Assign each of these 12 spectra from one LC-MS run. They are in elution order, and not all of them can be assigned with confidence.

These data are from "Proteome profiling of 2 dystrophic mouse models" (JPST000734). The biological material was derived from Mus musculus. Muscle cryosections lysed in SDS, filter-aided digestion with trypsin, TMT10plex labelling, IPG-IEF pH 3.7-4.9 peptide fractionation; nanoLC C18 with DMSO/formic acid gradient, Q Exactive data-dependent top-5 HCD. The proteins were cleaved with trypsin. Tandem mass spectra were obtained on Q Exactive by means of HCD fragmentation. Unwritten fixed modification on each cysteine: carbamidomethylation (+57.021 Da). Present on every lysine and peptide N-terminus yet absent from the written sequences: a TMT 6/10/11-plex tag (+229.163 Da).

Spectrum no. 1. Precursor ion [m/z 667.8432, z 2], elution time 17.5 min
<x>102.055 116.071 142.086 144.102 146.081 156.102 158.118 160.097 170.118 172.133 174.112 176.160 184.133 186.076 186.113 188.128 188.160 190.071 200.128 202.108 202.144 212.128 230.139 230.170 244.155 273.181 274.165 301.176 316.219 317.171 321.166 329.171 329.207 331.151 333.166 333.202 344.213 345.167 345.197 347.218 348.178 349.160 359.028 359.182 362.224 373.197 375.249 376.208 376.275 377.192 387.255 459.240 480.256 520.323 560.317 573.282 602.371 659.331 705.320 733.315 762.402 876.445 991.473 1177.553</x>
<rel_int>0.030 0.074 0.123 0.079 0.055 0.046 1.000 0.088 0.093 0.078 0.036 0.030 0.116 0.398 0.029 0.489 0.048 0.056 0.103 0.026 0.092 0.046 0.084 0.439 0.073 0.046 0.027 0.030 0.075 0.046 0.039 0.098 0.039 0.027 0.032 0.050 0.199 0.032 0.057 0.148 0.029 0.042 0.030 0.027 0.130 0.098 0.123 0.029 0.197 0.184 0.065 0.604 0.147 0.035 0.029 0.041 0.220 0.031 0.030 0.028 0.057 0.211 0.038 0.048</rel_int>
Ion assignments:
376.28: y1+
602.37: y3+
762.40: y4+
876.45: y5+
991.47: y6+
344.21: b1+
459.24: b2+
573.28: b3+
733.32: b4+
316.22: a1+
705.32: a4+
659.33: precursor-NH3++
102.06: immonium E
230.17: tag ion
Possible identities: {"NN[Deamidated]NCPEK": "98%"}
Explained intensity: 31%; Residues whose order the peaks leave open: P5-E6

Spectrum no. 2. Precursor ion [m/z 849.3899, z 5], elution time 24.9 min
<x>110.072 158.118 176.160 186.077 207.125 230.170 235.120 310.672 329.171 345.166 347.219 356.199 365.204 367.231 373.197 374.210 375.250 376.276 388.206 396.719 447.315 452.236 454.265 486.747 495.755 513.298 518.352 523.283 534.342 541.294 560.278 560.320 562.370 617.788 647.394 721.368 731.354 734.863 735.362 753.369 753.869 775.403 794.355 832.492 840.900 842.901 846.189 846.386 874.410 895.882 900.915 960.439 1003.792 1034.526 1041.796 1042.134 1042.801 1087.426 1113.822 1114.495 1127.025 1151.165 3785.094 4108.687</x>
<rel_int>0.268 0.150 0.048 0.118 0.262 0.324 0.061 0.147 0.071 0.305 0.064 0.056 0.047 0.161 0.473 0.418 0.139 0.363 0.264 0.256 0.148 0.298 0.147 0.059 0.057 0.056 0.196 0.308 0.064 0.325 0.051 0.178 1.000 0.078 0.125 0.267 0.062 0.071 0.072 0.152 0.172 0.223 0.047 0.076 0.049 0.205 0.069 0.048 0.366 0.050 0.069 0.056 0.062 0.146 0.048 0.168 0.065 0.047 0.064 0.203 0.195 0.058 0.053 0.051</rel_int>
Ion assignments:
376.28: y1+
447.32: y2+
518.35: y3+
647.39: y4+
1034.53: y7+
734.86: y10++
842.90: y12++
1127.03: y18++
874.41: y21+++
960.44: y23+++
1041.80: y25+++
1113.82: y27+++
367.23: b1+
454.27: b2+
541.29: b3+
775.40: b5+
388.21: b5++
452.24: b6++
495.76: b7++
560.28: b8++
617.79: b9++
523.28: b3-H2O+
310.67: b4-H2O++
486.75: b7-H2O++
513.30: a3+
207.13: int(PH-CO)
235.12: int(PH)
110.07: immonium H
230.17: tag ion
735.36: y10++ isotope
1042.13: y25+++ isotope
Possible identities: {"HSSPHQSEDEEEPRDGPLGEDSERYDEEEEAAK with an M+1 precursor": "99%"}
Explained intensity: 52%; Residues whose order the peaks leave open: P4-H5, P13-D15, G16-D21, S22-E23, R24-D26

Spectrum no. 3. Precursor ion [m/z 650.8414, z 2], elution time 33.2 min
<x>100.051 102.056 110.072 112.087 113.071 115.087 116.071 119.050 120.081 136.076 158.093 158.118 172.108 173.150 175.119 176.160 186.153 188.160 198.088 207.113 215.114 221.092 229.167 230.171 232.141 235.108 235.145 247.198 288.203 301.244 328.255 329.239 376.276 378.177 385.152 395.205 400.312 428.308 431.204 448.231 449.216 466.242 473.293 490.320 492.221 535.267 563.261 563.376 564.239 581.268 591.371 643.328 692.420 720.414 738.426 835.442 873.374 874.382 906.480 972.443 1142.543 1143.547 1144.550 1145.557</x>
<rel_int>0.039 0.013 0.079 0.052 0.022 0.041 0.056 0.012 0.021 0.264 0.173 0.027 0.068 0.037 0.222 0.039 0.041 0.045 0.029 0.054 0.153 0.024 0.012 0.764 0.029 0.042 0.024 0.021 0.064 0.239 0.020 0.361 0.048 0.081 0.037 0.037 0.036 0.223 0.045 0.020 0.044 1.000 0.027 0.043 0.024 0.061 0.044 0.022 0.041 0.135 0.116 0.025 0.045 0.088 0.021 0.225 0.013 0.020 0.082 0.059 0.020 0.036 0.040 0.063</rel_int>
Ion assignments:
175.12: y1+
232.14: y2+
395.21: y3+
466.24: y4+
581.27: y5+
873.37: y7+
972.44: y8+
329.24: b1+
428.31: b2+
591.37: b3+
720.41: b4+
835.44: b5+
906.48: b6+
158.09: y1-NH3+
215.11: y2-NH3+
378.18: y3-NH3+
448.23: y4-H2O+
449.22: y4-NH3+
564.24: y5-NH3+
301.24: a1+
400.31: a2+
563.38: a3+
692.42: a4+
207.11: int(AY-CO)
221.09: int(YG)
235.11: int(AY)
102.06: immonium E
112.09: immonium R-NH3
136.08: immonium Y
230.17: tag ion
Possible identities: {"VVYEN[Deamidated]AYGR": "99%"}
Explained intensity: 79%; Residues whose order the peaks leave open: none

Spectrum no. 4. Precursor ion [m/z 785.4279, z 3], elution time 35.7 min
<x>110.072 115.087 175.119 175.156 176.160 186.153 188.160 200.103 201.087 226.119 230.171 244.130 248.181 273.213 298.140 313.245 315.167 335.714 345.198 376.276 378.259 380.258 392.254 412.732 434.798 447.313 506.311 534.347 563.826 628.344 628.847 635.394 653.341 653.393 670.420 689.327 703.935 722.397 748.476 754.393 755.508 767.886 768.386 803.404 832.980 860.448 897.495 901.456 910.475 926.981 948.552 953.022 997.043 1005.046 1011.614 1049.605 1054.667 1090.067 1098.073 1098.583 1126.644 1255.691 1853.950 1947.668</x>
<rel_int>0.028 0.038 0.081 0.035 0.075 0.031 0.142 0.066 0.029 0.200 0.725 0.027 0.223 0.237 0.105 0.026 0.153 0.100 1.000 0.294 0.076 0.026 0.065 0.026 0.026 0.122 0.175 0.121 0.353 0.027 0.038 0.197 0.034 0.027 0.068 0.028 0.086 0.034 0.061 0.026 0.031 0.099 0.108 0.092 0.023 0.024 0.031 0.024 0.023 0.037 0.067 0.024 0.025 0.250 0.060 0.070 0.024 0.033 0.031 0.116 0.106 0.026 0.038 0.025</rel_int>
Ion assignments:
376.28: y1+
447.31: y2+
534.35: y3+
635.39: y4+
748.48: y5+
948.55: y7+
1049.61: y8+
703.94: y9++
832.98: y11++
897.50: y12++
1005.05: y14++
345.20: b1+
689.33: b4+
767.89: b9++
803.40: b10++
910.48: b12++
953.02: y13-NH3++
230.17: tag ion
768.39: b9++ isotope
Possible identities: {"DSQEEEKTEALTSAK with an M+1 precursor": "90%"}
Explained intensity: 52%; Residues whose order the peaks leave open: S2-Q3

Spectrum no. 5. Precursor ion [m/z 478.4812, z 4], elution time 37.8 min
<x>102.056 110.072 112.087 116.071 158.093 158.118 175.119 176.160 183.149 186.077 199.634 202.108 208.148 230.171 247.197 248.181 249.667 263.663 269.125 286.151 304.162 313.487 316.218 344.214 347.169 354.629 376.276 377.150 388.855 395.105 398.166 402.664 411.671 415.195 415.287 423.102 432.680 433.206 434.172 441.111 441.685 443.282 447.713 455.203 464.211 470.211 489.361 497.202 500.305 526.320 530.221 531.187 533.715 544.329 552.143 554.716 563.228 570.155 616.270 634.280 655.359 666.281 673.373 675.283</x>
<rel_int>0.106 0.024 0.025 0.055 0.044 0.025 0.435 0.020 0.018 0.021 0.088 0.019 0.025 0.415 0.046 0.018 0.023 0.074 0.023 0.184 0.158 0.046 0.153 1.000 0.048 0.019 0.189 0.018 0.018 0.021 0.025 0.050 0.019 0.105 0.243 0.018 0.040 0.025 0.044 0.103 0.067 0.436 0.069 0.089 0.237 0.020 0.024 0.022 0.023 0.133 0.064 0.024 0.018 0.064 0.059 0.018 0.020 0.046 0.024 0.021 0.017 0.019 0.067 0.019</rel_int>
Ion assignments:
175.12: y1+
304.16: y2+
433.21: y3+
634.28: y5+
563.23: y9++
344.21: b1+
443.28: b2+
544.33: b3+
673.37: b4+
158.09: y1-NH3+
286.15: y2-H2O+
415.20: y3-H2O+
530.22: y4-NH3+
616.27: y5-H2O+
497.20: y8-H2O++
554.72: y9-NH3++
675.28: y11-H2O++
526.32: b3-H2O+
655.36: b4-H2O+
316.22: a1+
415.29: a2+
102.06: immonium E
112.09: immonium R-NH3
230.17: tag ion
Possible identities: {"NVTELNEPLSNEER with a calcium ion in place of two protons (+37.947 Da); the site is not settled": "90%"}

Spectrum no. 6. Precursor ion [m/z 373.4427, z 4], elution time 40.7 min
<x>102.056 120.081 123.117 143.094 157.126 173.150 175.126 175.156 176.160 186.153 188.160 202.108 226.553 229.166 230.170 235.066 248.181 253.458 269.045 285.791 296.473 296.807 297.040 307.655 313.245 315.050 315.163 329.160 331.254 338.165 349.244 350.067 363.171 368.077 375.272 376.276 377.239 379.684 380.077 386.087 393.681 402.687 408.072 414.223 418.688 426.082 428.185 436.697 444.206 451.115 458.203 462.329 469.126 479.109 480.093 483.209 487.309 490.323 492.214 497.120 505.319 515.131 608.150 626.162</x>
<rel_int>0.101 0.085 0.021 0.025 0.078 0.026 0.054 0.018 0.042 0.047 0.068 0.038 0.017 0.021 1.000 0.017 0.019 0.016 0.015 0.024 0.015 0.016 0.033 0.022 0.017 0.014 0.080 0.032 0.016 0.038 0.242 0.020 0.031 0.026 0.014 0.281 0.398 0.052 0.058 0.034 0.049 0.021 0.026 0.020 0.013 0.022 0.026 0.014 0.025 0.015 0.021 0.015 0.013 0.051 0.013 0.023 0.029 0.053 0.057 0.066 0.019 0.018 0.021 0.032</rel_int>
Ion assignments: no assignments
Possible identities: not identified

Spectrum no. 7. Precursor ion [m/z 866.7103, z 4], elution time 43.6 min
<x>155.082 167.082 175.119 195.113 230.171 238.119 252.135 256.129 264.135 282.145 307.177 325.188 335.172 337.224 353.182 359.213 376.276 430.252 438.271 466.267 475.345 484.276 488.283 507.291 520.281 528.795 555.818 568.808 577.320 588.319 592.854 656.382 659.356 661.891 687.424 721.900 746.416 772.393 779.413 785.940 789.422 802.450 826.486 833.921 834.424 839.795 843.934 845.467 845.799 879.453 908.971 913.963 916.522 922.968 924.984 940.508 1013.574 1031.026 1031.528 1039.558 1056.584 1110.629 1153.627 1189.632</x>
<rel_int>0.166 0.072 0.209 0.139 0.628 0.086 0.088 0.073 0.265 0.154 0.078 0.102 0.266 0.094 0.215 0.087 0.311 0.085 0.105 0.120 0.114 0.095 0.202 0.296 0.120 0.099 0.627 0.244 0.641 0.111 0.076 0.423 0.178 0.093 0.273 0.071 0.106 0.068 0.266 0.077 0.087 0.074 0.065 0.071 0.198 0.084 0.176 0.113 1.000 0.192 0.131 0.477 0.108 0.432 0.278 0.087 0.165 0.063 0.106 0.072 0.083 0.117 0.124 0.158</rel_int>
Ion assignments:
175.12: y1+
488.28: y4+
359.21: b1+
430.25: b2+
588.32: b4+
659.36: b5+
592.85: b8++
721.90: b10++
779.41: b11++
843.93: b12++
879.45: b13++
922.97: b14++
913.96: b14-H2O++
238.12: int(ASP-H2O)
252.14: int(PPG)
256.13: int(ASP)
264.14: int(SPP-H2O)
282.15: int(SPP)
325.19: int(PGLG)
353.18: int(ASPP)
466.27: int(PPSAL)
230.17: tag ion
Possible identities: {"EAGTAPAKEEDEASPPSALPPGLGSRALER with an M+2 precursor": "90%"}
Explained intensity: 36%; Residues whose order the peaks leave open: G3-T4, P6-K8, P15-R26, A27-E29

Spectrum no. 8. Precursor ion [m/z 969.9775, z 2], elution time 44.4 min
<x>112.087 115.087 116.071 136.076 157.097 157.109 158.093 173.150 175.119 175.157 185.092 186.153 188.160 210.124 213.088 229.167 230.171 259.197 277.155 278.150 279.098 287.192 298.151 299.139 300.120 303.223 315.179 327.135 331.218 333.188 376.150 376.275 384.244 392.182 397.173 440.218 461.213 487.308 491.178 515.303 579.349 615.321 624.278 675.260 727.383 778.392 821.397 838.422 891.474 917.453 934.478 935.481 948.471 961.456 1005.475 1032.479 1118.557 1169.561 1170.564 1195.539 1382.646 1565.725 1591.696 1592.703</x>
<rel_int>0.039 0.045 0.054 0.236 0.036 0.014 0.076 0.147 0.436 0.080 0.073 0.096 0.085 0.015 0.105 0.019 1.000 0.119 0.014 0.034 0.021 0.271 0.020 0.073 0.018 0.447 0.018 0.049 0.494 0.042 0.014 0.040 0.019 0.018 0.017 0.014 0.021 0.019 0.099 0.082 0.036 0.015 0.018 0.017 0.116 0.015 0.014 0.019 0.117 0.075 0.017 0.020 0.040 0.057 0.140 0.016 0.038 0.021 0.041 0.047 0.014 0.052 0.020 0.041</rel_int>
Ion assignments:
175.12: y1+
331.22: b1+
515.30: b3+
727.38: b5+
1005.48: b7+
1118.56: b8+
157.11: y1-H2O+
158.09: y1-NH3+
303.22: a1+
487.31: a3+
300.12: int(SPD)
376.15: int(PDY)
392.18: int(YDL)
397.17: int(PSPD)
440.22: int(LYY)
491.18: int(PDYD)
675.26: int(PSPDYD)
112.09: immonium R-NH3
136.08: immonium Y
230.17: tag ion
Possible identities: {"TPSPDYDLYYYRR with an M+1 precursor": "90%"}
Explained intensity: 60%; Residues whose order the peaks leave open: P2-S3, P4-D5, Y6-D7, Y9-R12

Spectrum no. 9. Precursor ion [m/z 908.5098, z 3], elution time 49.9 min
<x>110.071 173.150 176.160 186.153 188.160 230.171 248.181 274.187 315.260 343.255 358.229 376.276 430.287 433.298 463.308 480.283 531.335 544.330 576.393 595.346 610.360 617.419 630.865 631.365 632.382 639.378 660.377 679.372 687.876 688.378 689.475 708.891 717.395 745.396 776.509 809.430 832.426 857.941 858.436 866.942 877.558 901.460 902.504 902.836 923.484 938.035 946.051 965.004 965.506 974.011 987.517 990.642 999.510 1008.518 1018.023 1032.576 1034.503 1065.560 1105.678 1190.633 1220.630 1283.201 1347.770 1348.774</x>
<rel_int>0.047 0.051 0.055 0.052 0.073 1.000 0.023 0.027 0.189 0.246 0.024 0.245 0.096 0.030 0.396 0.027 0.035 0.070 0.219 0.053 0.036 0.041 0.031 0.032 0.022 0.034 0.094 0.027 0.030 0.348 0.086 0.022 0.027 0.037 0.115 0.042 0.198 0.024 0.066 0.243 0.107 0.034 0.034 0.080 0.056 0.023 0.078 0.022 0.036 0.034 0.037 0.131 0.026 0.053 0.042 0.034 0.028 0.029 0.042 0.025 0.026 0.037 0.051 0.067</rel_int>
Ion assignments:
376.28: y1+
463.31: y2+
576.39: y3+
689.48: y4+
776.51: y5+
877.56: y6+
990.64: y7+
1105.68: y8+
1347.77: y10+
946.05: y13++
1190.63: y18++
343.26: b1+
430.29: b2+
531.34: b3+
660.38: b4+
717.40: b5+
832.43: b6+
595.35: b7++
630.87: b8++
688.38: b9++
745.40: b10++
809.43: b11++
866.94: b12++
923.48: b13++
974.01: b14++
544.33: y8-H2O++
679.37: b9-H2O++
857.94: b12-H2O++
858.44: b12-NH3++
965.00: b14-H2O++
1008.52: b15-H2O++
1065.56: b16-NH3++
315.26: a1+
632.38: a4+
902.50: precursor-NH3+++
230.17: tag ion
631.37: b8++ isotope
902.84: precursor-NH3+++ isotope
965.51: b14-H2O++ isotope
1348.77: y10+ isotope
Possible identities: {"ISTEGDKAN[Deamidated]NQDLTSLLSK with an M+1 precursor": "90%"}
Explained intensity: 85%; Residues whose order the peaks leave open: none

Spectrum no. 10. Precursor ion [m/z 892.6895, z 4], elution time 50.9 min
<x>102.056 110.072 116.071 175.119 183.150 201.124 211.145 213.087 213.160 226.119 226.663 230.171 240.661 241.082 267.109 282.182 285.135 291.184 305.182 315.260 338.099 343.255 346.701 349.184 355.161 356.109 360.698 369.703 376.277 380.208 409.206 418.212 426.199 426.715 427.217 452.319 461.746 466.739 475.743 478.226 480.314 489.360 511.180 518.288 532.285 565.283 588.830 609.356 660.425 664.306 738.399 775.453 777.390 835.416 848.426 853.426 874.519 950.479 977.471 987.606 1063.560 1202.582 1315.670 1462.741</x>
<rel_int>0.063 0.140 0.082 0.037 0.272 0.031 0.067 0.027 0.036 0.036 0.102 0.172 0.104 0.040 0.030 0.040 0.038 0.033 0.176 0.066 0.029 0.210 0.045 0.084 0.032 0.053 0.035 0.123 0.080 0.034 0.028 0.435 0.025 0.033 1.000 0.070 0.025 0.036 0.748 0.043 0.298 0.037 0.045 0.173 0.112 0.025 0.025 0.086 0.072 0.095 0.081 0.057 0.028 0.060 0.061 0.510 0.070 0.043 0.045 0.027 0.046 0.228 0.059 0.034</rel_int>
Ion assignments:
175.12: y1+
349.18: y3+
478.23: y4+
664.31: y5+
777.39: y6+
848.43: y7+
977.47: y8+
1202.58: y10+
1315.67: y11+
1462.74: y12+
343.26: b1+
480.31: b2+
240.66: b2++
609.36: b3+
305.18: b3++
738.40: b4+
369.70: b4++
853.43: b5+
427.22: b5++
950.48: b6+
475.74: b6++
1063.56: b7+
532.29: b7++
588.83: b8++
360.70: b4-H2O++
835.42: b5-H2O+
418.21: b5-H2O++
466.74: b6-H2O++
315.26: a1+
452.32: a2+
183.15: int(PI-CO)
201.12: int(LS)
211.15: int(PI)
213.09: int(DP)
226.12: int(PQ)
267.11: int(HE)
285.14: int(HF)
355.16: int(PQE)
426.20: int(PQEA)
511.18: int(HEED)
102.06: immonium E
110.07: immonium H
230.17: tag ion
Possible identities: {"LHEEDPILSSASDGTGEHFLPQEAIWESSR with an M+1 precursor": "99%"}
Explained intensity: 84%; Residues whose order the peaks leave open: S9-H18, P21-Q22

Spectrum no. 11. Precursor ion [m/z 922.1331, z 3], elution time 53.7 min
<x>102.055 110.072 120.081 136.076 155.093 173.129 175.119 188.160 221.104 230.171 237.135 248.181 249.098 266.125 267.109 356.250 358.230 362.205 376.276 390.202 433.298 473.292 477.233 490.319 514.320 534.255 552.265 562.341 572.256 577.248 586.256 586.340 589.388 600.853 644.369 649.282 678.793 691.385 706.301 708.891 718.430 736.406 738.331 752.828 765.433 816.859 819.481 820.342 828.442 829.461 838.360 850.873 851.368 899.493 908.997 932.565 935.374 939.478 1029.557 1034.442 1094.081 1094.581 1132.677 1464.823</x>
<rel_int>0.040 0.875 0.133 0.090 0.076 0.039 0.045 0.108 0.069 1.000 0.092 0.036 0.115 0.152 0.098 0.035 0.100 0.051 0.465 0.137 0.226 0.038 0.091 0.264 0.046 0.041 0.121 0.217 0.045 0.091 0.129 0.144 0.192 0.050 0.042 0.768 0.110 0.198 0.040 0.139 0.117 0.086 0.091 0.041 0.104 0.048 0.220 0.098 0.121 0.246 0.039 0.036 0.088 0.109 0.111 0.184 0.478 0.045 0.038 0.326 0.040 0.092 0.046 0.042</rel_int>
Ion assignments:
376.28: y1+
490.32: y2+
589.39: y3+
718.43: y4+
819.48: y5+
932.57: y6+
1132.68: y8+
1464.82: y11+
390.20: b1+
477.23: b2+
534.26: b3+
649.28: b4+
706.30: b5+
820.34: b7+
935.37: b8+
1034.44: b9+
586.26: b10++
678.79: b12++
473.29: y2-NH3+
514.32: y7-H2O++
577.25: b10-H2O++
850.87: b15-H2O++
851.37: b15-NH3++
362.21: a1+
237.14: int(VH)
266.13: int(HQ)
102.06: immonium E
110.07: immonium H
120.08: immonium F
230.17: tag ion
Possible identities: {"CSGN[Deamidated]GGGDVHQGFQSLLTEVNK with an M+1 precursor": "90%"}
Explained intensity: 67%; Residues whose order the peaks leave open: F13-Q14, S15-L16

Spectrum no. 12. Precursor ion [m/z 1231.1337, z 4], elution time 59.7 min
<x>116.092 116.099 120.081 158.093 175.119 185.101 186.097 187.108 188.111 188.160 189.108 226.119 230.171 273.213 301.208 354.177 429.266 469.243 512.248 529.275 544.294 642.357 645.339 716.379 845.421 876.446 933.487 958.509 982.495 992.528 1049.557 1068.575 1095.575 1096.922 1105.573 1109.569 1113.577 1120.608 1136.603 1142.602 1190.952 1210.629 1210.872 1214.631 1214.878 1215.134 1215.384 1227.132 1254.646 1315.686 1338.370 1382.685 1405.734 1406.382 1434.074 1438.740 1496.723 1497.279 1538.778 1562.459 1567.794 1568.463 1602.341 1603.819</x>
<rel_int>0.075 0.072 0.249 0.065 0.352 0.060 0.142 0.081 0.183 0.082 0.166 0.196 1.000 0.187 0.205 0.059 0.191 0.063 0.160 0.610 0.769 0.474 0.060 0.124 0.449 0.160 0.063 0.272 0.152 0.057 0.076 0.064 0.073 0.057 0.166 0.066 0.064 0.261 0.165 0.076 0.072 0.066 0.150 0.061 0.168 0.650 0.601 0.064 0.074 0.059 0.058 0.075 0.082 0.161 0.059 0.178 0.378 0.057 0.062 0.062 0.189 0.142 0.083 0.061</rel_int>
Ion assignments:
175.12: y1+
529.28: y4+
642.36: y5+
301.21: b1+
429.27: b2+
544.29: b3+
645.34: b4+
716.38: b5+
845.42: b6+
958.51: b7+
1105.57: b8+
1496.72: b11+
876.45: b13++
1109.57: b18++
1315.69: b22++
158.09: y1-NH3+
512.25: y4-NH3+
982.50: y8-CH4SO+
1095.58: y9-CH4SO+
273.21: a1+
1214.63: precursor-CH4SO++++
226.12: int(PQ)
354.18: int(PANA)
120.08: immonium F
230.17: tag ion
1214.88: precursor-CH4SO++++ isotope
1215.13: precursor-CH4SO++++ 2nd isotope
1215.38: precursor-CH4SO++++ 3rd isotope
Possible identities: {"AQDTAELFFEDVRLPANALLGEENKGFYYLM[Oxidation]QELPQER with an M+2 precursor": "85%"}
Explained intensity: 69%; Residues whose order the peaks leave open: F9-D11, V12-R13, L14-A18, L19-E22, E23-E33, P35-E37